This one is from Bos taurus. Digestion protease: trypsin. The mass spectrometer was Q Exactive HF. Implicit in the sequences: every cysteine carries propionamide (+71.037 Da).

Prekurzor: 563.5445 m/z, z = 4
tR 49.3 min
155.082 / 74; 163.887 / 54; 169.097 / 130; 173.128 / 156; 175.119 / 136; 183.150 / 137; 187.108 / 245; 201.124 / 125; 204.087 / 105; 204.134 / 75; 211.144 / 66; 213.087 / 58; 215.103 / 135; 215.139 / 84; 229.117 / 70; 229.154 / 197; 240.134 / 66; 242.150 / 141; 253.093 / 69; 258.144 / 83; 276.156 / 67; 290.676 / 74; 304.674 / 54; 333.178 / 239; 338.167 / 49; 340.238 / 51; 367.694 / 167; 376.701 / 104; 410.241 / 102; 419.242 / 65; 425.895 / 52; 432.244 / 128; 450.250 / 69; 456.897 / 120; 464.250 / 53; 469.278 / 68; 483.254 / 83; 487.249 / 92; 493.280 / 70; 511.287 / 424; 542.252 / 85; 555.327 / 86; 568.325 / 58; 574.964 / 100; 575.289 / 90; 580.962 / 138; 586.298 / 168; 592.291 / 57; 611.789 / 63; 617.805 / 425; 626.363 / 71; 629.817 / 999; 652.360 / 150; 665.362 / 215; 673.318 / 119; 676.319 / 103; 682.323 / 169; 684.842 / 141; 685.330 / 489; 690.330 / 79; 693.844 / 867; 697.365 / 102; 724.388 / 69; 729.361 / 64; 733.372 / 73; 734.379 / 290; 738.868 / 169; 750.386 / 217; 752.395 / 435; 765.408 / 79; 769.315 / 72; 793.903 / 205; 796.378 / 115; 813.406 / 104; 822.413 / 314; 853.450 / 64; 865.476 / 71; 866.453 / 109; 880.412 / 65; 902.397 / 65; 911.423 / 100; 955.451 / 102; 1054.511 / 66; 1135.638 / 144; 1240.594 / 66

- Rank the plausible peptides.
  N(+0.98)GKPLPGSLQSLRPDEEVGEK (probable)

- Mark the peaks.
  276.16 → y2
333.18 → y3
432.24 → y4
690.33 → y6
586.30 → y10(2+)
629.82 → y11(2+)
693.84 → y12(2+)
750.39 → y13(2+)
793.90 → y14(2+)
822.41 → y15(2+)
580.96 → y16(3+)
511.29 → b5
304.67 → b6(2+)
665.36 → b7
752.40 → b8
376.70 → b8(2+)
865.48 → b9
258.14 → y2-18
684.84 → y12-18(2+)
685.33 → y12-17(2+)
813.41 → y15-18(2+)
493.28 → b5-18
734.38 → b8-18
367.69 → b8-18(2+)
155.08 → int(PG)
173.13 → int(SL-28)
183.15 → int(PL-28)
201.12 → int(SL)
211.14 → int(PL)
213.09 → int(PD)
229.12 → int(EV)
242.15 → int(LQ)
483.25 → int(PGSLQ)

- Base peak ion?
  It is y11(2+) at m/z 629.817: the last 11 residues (SLRPDEEVGEK), charge 2+.

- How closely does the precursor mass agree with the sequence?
  Error in ppm: -0.1 (calculated m/z 563.5446).

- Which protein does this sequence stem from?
  Solute carrier family 22 member 2 (SLC22A2, E1BHW6), residues 304 to 324.

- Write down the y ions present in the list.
  y2, y3, y4, y6, y10, y11, y12, y13, y14, y15 and y16.